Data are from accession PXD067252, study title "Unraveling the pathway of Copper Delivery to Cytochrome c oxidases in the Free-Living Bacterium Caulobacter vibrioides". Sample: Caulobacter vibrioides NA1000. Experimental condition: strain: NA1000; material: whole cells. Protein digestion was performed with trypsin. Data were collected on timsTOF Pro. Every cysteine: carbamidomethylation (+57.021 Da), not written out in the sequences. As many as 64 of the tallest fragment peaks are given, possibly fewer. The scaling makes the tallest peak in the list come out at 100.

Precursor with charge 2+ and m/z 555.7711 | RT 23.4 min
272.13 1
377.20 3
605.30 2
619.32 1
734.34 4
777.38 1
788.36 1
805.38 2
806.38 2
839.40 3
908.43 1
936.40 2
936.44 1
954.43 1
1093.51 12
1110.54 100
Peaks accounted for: 377.20: y3 +AMR, 619.32: y5 +LE, 839.40: y7 +GY, 954.43: y8 +D, 272.13: b2 +RD, 605.30: b5 +GYL, 734.34: b6 +E, 805.38: b7 +A, 788.36: b7-NH3, 777.38: a7, 1110.54: prec
Proposed peptide: RDGYLEAMR
Certainty: very likely
Mods: none
Chemical formula: C46H75N15O15S
Calculated monoisotopic mass: 1109.5288 Da
Error: -1.0 ppm
Explained intensity: 87%
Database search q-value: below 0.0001
Source protein: SalR-family ligand-binding transcriptional regulator (CCNA_02401, A0A0H3CAD0)
Precursor neutral mass: 1109.528 Da